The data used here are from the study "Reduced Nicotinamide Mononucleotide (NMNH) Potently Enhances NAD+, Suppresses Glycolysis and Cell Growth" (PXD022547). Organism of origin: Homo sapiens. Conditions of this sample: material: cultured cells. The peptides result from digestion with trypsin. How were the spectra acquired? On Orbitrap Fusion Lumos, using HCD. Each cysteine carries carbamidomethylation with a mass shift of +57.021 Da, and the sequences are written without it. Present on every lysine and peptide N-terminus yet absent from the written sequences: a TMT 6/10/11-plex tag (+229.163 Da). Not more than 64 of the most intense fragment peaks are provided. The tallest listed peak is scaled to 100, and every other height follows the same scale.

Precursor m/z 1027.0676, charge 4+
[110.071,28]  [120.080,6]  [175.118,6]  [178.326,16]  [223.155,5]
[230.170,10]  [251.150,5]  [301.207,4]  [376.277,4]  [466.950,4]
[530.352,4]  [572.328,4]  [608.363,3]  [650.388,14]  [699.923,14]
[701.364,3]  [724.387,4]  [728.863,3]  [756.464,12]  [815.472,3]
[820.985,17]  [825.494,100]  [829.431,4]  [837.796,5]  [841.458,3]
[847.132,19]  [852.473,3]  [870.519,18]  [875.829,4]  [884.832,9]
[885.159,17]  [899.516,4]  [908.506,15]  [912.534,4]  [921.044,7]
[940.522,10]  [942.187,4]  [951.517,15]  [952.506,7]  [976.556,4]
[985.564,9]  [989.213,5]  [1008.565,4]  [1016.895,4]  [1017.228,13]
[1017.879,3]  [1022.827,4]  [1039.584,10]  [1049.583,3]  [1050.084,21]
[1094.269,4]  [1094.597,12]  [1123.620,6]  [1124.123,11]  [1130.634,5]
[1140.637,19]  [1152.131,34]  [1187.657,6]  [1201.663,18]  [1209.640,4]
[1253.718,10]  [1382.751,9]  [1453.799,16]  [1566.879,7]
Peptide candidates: {"AAAEEQIKVLEVTEEFGVHLAELTVDPQGALAIR": "almost certain"}
Elemental formula: C178[13C]8H304N44[15N]2O57
Precursor error: -2.4 ppm
Bond coverage: 24 of 33
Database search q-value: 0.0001
Organism: Homo sapiens
Peak annotations: 110.07 -> imm H, 120.08 -> imm F, 175.12 -> y1, 223.16 -> HL-CO internal, 230.17 -> cleaved tag, 251.15 -> HL internal, 301.21 -> b1, 572.33 -> b4, 650.39 -> b8^2+, 699.92 -> b9^2+, 701.36 -> b5, 756.46 -> b10^2+, 820.99 -> b11^2+, 825.49 -> y8, 829.43 -> b6, 847.13 -> b19^3+, 852.47 -> y16^2+, 870.52 -> b12^2+, 884.83 -> b20^3+, 885.16 -> b20^3+ M+1, 908.51 -> b21^3+, 912.53 -> b13-NH3^2+, 921.04 -> b13^2+, 940.52 -> y9, 951.52 -> b22^3+, 976.56 -> b14-H2O^2+, 985.56 -> b14^2+, 989.21 -> b23^3+, 1039.58 -> y10, 1050.08 -> b15^2+, 1094.27 -> b26^3+, 1094.60 -> b26^3+ M+1, 1123.62 -> b16^2+, 1124.12 -> b16^2+ M+1, 1140.64 -> y11, 1152.13 -> b17^2+, 1201.66 -> b18^2+, 1253.72 -> y12, 1453.80 -> y14, 1566.88 -> y15